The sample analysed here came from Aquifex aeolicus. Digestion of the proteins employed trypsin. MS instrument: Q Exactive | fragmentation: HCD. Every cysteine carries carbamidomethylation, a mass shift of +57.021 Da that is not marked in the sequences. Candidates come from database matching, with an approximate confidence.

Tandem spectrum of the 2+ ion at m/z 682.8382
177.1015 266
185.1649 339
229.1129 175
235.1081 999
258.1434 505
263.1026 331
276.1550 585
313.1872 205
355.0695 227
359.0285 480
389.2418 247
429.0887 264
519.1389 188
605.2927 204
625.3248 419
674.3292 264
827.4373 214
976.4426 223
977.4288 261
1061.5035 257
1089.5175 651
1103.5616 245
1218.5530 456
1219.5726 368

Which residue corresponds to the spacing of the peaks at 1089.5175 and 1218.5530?
The spacing comes out at 129.0355. That corresponds to glutamate (E), residue mass 129.0426.

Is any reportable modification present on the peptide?
No reportable modification.

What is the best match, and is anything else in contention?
{"DFEEGREILEK": "high"}

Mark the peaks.
235.1081 is a2, 258.1434 is y2-H2O, 263.1026 is b2, 276.1550 is y2, 389.2418 is y3, 625.3248 is y10 2+, 674.3292 is prec-NH3 2+, 976.4426 is b8, 1089.5175 is b9, 1218.5530 is b10